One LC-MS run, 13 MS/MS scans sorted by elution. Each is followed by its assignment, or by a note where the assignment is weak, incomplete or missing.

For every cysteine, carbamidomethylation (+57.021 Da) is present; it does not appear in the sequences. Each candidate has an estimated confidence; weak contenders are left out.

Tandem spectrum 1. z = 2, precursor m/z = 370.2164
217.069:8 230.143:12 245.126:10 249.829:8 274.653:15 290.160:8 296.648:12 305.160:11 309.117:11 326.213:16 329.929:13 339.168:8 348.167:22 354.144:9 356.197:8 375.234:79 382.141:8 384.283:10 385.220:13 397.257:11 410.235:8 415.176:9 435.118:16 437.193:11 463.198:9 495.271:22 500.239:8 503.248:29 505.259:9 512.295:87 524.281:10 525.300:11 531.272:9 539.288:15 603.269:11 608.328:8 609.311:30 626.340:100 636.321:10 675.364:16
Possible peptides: unidentified

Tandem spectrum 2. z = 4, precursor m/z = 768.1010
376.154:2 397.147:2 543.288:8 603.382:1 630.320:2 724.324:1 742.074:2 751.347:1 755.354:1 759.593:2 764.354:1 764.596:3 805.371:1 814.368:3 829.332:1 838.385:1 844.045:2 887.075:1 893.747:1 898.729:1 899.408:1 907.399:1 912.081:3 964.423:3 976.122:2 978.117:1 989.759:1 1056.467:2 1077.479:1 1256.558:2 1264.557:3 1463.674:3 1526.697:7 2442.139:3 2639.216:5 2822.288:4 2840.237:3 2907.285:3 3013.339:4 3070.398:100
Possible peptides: unknown

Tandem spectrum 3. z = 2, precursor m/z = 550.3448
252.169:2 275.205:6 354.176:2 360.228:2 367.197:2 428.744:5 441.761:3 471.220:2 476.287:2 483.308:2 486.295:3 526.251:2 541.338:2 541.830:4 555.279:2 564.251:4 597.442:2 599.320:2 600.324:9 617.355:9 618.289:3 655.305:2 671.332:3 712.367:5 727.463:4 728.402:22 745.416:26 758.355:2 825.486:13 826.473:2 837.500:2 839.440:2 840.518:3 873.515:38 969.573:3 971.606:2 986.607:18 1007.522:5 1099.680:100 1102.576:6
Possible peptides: {"LLKQNLDKK": "85%"}
Elemental formula: C49H90N14O14
Share of listed intensity explained: 80%
Cleavages seen: 5 of 8
Order not shown by the fragments: N5-D7
Annotated peaks: y2 275.205, y7-17^2+ 428.744, internal-QNLD 471.220, y4-17 486.295, precursor-18^2+ 541.338, precursor-17^2+ 541.830, y5-17 600.324, y5 617.355, y6-17 728.402, y6 745.416, b7 825.486, y7 873.515, y8-17 969.573, y8 986.607, precursor 1099.680

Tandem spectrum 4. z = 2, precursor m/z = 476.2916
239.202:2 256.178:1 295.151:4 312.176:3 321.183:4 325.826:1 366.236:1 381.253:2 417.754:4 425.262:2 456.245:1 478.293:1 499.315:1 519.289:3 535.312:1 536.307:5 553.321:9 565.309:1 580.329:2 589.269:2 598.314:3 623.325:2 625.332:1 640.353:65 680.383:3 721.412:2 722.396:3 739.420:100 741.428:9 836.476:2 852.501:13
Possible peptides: unidentified

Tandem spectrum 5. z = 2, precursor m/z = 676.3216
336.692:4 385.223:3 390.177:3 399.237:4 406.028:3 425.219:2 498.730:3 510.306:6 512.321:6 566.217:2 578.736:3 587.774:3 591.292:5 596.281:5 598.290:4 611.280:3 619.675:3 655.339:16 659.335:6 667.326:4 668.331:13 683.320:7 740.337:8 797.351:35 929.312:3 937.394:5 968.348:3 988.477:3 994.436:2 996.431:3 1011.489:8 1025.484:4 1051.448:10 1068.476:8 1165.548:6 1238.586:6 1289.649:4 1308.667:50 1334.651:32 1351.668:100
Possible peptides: unassigned

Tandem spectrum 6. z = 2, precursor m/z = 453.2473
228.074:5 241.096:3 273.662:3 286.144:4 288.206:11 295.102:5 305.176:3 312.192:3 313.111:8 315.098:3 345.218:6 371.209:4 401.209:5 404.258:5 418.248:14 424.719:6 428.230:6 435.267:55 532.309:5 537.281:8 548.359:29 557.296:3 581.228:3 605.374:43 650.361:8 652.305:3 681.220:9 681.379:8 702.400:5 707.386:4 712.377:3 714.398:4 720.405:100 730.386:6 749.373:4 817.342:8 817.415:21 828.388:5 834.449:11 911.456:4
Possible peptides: no confident match

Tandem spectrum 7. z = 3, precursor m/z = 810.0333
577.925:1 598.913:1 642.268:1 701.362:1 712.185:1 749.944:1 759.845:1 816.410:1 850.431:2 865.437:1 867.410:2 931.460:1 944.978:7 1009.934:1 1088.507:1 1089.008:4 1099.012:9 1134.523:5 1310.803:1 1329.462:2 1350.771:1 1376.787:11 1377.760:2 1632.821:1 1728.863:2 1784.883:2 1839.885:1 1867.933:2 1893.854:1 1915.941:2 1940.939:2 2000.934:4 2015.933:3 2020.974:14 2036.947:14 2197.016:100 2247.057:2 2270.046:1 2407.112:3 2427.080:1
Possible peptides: no peptide assigned

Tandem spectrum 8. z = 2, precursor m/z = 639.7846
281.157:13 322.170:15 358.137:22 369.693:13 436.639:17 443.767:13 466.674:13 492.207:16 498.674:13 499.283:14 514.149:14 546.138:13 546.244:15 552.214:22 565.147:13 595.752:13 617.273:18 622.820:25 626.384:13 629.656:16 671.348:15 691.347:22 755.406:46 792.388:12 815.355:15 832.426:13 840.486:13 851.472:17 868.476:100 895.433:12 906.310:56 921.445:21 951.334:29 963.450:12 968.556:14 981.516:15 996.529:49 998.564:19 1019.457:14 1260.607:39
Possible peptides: none found

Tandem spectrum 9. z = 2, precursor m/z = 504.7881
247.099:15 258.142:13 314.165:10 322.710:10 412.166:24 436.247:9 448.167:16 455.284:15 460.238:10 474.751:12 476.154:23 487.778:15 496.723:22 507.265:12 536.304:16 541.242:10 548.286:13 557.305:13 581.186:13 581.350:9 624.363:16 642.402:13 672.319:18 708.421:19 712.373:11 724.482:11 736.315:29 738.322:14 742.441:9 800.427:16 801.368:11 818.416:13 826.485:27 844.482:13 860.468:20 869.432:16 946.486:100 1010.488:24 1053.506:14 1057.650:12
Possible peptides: none found

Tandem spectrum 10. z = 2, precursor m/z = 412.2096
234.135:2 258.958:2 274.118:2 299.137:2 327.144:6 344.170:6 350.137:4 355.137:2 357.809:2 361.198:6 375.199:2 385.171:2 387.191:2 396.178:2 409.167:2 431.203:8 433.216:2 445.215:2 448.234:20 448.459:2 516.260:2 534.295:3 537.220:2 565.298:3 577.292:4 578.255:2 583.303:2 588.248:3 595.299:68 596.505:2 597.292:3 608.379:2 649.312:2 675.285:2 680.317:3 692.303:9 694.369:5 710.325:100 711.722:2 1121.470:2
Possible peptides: none found

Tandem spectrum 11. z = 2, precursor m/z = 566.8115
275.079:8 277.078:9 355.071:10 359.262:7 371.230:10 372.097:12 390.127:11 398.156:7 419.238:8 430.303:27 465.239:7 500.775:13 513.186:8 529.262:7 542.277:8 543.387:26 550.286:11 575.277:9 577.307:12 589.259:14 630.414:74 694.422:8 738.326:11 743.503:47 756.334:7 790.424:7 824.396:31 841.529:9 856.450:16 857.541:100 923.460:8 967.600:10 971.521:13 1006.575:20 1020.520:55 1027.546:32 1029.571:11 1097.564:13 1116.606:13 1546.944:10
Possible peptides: none found
Part of the spectrum fits: NCNLSLAVLK, 2+, precursor 566.31. Ions: b2 275.079, y4 430.303, y5 543.387, y6 630.414, y7 743.503, y8 857.541

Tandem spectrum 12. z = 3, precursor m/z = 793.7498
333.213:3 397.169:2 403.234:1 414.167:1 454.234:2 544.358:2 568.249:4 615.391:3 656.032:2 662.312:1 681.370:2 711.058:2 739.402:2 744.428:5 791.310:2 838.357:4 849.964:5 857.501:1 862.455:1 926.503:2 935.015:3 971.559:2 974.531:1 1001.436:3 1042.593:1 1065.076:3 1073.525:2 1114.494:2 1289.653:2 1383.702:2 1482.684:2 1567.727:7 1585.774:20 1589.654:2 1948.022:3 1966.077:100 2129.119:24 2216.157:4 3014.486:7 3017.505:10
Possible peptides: none found

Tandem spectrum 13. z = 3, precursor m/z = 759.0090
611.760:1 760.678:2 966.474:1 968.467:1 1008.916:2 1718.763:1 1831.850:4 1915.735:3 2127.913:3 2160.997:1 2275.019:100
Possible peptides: none found

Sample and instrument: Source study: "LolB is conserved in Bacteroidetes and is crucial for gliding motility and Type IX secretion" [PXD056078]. This sample is of Flavobacterium johnsoniae origin. Protease: trypsin. Spectra were acquired on timsTOF Pro.